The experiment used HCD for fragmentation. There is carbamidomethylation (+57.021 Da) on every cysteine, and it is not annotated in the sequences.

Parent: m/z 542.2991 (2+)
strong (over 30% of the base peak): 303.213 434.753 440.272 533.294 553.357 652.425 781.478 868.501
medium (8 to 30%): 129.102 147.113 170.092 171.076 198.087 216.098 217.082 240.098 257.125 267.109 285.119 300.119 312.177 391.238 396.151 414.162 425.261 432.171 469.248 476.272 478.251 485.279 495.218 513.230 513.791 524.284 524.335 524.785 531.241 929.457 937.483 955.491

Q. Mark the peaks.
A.
y(2)	303.213
y(3)	440.272
y(4)	553.357
y(5)	652.425
y(6)^2	391.238
y(7)	868.501
y(7)^2	434.753
y(8)^2	485.279
b(2)	216.098
b(4)	432.171
b(5)	531.241
y(8)-H2O^2	476.272
b(2)-H2O	198.087
b(3)-H2O	285.119
b(4)-H2O	414.162
b(5)-H2O	513.230
prec-H2O^2	533.294
internal SE	217.082

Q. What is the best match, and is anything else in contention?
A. NTSEVLHKR
Reliability: near certain, 99%

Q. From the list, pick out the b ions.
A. b2, b4 and b5.

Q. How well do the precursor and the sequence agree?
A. Calculated m/z: 542.2989; error: +0.4 ppm.

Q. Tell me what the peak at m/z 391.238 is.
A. That peak, m/z 391.238, is y(6)^2: the last 6 residues (EVLHKR), charge 2+.

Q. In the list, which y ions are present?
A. y2, y3, y4, y5, y6, y7 and y8.